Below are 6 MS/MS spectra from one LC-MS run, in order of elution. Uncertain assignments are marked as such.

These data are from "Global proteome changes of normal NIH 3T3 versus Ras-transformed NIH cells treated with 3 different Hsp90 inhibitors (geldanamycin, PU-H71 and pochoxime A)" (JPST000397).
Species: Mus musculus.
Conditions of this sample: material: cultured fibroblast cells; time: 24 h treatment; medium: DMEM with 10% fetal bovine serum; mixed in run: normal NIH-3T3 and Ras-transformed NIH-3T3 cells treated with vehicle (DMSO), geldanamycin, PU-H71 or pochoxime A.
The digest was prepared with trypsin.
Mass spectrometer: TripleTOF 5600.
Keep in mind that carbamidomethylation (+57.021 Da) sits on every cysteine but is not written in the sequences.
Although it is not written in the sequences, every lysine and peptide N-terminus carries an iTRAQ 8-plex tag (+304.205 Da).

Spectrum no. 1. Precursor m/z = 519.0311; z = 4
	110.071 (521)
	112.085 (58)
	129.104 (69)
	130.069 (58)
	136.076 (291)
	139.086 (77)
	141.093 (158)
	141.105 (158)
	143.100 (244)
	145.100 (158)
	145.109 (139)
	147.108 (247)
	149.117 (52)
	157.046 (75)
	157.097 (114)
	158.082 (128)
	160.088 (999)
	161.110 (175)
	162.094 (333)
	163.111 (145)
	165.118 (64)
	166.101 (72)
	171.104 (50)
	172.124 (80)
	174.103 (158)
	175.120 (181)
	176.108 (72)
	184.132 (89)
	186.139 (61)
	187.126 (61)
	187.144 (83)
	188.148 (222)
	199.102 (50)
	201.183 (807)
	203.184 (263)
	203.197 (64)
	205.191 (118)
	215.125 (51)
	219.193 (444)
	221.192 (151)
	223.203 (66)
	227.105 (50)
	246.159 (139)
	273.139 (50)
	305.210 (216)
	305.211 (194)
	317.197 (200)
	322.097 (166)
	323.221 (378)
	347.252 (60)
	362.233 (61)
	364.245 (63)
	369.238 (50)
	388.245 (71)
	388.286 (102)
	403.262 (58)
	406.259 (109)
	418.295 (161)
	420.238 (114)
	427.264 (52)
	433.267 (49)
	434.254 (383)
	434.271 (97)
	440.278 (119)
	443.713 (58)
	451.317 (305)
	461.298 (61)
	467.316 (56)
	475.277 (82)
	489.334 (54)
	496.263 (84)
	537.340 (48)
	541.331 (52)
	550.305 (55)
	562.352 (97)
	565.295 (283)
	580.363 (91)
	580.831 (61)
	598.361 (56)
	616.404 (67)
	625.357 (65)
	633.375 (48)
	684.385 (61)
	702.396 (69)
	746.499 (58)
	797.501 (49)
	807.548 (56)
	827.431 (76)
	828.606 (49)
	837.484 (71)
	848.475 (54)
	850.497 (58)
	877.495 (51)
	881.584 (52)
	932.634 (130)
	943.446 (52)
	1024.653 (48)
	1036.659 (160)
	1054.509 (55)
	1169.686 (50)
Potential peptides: unassigned
Measured neutral mass: 2072.095 Da

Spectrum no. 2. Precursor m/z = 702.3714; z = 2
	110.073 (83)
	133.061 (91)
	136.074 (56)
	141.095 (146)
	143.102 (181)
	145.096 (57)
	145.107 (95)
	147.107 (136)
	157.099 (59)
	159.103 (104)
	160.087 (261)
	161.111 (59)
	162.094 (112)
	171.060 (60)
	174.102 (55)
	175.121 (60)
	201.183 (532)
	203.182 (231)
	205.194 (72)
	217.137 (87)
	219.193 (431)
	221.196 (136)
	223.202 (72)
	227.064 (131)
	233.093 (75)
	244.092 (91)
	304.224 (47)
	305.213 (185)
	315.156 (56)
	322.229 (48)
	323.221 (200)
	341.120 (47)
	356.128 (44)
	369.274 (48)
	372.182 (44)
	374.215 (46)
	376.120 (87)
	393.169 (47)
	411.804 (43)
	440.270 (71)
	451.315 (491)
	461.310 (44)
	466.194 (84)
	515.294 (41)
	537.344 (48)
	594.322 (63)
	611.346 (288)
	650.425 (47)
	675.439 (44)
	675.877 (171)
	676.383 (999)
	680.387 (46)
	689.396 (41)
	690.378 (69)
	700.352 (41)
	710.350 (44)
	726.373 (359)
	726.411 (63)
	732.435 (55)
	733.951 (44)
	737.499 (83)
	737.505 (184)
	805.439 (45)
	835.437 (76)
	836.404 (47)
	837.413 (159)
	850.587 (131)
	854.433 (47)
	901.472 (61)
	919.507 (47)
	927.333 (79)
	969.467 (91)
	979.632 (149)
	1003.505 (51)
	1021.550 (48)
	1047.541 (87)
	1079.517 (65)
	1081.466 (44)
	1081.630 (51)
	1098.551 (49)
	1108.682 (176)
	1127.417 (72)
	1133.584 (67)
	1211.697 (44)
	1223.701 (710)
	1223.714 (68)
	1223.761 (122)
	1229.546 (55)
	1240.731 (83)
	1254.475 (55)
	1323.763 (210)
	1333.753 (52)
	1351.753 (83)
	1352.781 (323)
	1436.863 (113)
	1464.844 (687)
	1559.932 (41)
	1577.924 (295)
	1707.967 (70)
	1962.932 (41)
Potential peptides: no reliable match
Measured neutral mass: 1402.728 Da

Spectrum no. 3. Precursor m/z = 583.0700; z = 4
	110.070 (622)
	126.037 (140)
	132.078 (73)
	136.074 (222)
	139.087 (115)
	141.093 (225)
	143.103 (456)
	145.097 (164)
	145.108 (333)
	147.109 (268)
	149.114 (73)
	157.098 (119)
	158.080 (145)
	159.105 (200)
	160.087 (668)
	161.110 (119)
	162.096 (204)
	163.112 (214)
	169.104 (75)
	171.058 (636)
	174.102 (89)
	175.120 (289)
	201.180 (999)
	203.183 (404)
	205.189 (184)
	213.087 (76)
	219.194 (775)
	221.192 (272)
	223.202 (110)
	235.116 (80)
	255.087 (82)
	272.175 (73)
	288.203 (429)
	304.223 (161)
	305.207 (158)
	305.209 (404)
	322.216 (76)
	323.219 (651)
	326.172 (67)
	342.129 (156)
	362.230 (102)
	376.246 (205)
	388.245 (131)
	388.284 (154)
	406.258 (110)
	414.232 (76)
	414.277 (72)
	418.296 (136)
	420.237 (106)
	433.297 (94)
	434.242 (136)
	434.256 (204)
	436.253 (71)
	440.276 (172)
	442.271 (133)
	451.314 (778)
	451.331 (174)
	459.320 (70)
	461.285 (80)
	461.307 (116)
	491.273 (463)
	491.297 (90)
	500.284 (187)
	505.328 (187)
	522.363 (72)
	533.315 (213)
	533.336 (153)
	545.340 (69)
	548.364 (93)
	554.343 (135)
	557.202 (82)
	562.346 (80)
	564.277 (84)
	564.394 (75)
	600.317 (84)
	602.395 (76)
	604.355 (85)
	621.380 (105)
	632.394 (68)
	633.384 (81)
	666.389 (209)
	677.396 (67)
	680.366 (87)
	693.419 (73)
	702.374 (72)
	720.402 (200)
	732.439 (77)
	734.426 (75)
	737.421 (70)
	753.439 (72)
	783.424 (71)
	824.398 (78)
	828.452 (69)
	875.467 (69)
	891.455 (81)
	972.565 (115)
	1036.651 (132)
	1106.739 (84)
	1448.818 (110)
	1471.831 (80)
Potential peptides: unidentified
Measured neutral mass: 2328.251 Da

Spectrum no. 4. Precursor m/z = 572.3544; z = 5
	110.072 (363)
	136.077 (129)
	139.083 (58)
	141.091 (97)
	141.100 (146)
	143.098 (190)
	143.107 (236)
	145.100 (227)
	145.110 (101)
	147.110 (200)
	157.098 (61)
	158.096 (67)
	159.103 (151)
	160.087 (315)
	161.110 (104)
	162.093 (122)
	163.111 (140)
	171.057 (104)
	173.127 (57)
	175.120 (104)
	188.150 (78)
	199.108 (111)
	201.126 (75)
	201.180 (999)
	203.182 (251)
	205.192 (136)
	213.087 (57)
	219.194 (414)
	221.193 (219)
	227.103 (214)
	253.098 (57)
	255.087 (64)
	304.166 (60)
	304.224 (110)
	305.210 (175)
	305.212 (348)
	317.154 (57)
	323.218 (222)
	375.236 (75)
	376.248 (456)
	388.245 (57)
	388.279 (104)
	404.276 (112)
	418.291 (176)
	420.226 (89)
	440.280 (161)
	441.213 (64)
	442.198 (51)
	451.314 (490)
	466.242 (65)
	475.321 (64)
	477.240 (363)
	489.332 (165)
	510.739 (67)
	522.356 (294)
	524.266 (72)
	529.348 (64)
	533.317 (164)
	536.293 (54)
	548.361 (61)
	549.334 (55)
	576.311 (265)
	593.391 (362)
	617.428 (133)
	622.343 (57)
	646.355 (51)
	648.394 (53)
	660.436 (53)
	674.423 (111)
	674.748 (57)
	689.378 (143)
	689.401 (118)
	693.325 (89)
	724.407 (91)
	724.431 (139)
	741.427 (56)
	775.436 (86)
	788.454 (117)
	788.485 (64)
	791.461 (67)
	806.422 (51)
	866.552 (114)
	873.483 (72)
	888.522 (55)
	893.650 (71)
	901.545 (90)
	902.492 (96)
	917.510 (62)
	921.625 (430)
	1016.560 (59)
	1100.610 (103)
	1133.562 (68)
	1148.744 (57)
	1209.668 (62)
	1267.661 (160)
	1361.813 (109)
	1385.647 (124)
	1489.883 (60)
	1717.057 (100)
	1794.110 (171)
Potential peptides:
* ALKPEVDKLNIMAAK [near certain]
Share of listed intensity explained: 22%
Bonds covered: 10 of 14
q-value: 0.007
Protein: Catenin alpha-1 (Ctnna1, P26231)
Measured neutral mass: 2856.736 Da
Peak identities:
* 451.314 = y1
* 522.356 = y2
* 593.391 = y3
* 724.431 = y4
* 376.248 = b1
* 489.332 = b2
* 921.625 = b3
* 1361.813 = b7
* 1794.110 = b8
* 674.423 = b10+++
* 893.650 = a3
* 305.212 = intact tag

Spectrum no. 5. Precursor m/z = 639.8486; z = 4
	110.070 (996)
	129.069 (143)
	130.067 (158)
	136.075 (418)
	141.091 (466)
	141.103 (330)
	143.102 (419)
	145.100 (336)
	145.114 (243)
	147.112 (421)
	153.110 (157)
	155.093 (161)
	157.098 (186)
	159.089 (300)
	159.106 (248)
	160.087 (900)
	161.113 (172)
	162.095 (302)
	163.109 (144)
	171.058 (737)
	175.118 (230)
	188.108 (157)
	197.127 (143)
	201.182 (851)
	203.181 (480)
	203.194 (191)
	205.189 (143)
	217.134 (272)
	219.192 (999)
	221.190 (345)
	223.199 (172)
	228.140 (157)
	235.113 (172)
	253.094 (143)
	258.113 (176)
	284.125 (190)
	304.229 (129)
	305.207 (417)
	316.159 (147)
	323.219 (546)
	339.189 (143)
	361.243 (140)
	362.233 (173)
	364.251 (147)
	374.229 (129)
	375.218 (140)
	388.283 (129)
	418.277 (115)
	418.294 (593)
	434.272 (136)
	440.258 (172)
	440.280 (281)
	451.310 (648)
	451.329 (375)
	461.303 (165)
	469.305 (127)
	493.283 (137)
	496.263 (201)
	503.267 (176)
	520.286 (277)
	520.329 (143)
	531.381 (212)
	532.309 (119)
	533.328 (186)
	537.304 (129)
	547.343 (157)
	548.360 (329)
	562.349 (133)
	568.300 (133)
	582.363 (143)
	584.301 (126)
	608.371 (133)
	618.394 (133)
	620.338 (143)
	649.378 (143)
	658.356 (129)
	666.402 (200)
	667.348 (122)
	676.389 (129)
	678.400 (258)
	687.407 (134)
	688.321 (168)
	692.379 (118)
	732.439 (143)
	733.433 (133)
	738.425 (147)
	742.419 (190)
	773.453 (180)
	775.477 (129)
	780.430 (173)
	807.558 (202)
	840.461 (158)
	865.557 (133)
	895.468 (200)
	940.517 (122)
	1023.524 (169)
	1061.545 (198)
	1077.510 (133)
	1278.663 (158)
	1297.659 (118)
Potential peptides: none found
Measured neutral mass: 2555.365 Da

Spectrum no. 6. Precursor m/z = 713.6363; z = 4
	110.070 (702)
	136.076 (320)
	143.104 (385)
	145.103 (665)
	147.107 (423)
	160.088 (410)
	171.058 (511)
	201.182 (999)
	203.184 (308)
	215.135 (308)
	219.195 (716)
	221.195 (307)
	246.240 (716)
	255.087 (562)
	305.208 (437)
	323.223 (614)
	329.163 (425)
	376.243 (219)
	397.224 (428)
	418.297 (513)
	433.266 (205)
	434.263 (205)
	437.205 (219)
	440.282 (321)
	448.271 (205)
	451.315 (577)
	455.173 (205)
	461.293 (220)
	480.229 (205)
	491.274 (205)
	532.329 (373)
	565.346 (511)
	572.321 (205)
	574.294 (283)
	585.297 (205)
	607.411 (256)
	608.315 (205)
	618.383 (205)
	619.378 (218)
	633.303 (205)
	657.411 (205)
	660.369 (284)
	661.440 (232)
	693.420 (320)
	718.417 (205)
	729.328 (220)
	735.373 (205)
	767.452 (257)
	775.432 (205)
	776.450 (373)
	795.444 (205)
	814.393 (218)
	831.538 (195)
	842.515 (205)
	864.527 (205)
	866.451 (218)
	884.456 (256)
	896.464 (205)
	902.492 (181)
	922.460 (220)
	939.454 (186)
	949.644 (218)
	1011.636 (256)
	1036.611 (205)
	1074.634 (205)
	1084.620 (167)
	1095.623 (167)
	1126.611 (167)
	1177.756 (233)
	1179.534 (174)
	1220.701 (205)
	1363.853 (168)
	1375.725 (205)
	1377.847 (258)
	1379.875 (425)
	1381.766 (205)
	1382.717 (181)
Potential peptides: unassigned
Measured neutral mass: 2850.516 Da